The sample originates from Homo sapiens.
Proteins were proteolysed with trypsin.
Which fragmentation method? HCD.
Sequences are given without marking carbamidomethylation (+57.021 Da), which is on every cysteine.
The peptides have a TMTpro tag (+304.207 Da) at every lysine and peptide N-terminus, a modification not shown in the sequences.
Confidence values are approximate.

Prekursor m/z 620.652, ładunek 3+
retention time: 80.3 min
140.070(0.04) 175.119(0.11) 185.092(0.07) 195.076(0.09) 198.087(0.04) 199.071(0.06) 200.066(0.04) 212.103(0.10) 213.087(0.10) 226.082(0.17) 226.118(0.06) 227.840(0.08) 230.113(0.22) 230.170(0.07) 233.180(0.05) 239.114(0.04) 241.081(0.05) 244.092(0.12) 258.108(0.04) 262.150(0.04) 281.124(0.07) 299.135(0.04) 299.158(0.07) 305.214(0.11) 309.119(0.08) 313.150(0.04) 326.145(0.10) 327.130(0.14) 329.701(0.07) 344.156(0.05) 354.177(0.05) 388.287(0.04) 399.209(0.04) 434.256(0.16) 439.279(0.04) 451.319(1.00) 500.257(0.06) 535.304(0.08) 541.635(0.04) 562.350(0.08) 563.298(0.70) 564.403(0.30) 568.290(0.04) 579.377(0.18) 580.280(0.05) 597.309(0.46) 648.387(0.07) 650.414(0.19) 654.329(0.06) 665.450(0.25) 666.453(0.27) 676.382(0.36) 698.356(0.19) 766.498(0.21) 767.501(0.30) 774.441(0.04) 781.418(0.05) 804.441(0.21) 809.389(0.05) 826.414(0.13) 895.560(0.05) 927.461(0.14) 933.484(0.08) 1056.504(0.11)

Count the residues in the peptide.
Residues: 13.

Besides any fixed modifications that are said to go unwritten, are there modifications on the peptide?
None.

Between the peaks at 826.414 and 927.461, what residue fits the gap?
Gap 101.047: threonine (T), residue mass 101.048.

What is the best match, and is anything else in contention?
EEIQETQTPTHSR (prob. 99%)

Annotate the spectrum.
563.298 = b2+, 597.309 = y5+, 676.382 = b3+, 804.441 = b4+, 698.356 = y6+, 434.256 = b1+, 927.461 = y8+, 826.414 = y7+, 1056.504 = y9+, 305.214 = cleaved tag, 175.119 = y1+, 326.145 = int(THS), 933.484 = b5+, 535.304 = a2+, 648.387 = a3+, 299.158 = y5++, 500.257 = y4+, 809.389 = y7-NH3+, 580.280 = y5-NH3+, 262.150 = y2+, 399.209 = y3+

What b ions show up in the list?
b1, b2, b3, b4 and b5.

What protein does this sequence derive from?
MKI67 FHA domain-interacting nucleolar phosphoprotein (NIFK, Q9BYG3), residues 272 to 284.

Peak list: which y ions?
y1, y2, y3, y4, y5, y6, y7, y8 and y9.